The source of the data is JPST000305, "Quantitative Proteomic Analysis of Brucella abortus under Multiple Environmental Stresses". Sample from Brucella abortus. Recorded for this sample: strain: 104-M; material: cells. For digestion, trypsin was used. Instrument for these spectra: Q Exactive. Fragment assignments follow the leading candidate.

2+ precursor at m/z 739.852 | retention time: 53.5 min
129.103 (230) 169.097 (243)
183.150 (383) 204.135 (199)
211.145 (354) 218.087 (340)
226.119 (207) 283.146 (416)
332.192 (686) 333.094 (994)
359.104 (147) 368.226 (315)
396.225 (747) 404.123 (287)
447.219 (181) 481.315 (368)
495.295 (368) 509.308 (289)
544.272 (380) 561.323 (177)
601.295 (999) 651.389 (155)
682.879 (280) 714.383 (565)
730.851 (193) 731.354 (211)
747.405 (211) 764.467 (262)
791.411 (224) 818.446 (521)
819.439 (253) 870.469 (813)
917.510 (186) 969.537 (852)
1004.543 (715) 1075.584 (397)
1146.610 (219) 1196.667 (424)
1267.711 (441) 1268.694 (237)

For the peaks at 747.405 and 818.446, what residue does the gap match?
Taking the difference yields 71.041, in agreement with alanine (A), residue mass 71.037.

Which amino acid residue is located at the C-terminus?
K, lysine.

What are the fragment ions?
561.323 -> y5, 747.405 -> y6, 818.446 -> y7, 917.510 -> y8, 1004.543 -> y9, 1075.584 -> y10, 1146.610 -> y11, 404.123 -> b4, 129.103 -> y1-18, 730.851 -> parent-18(2+), 731.354 -> parent-18(2+) 13C

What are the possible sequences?
- C(cam)GDAASVAWTEIAK | 99%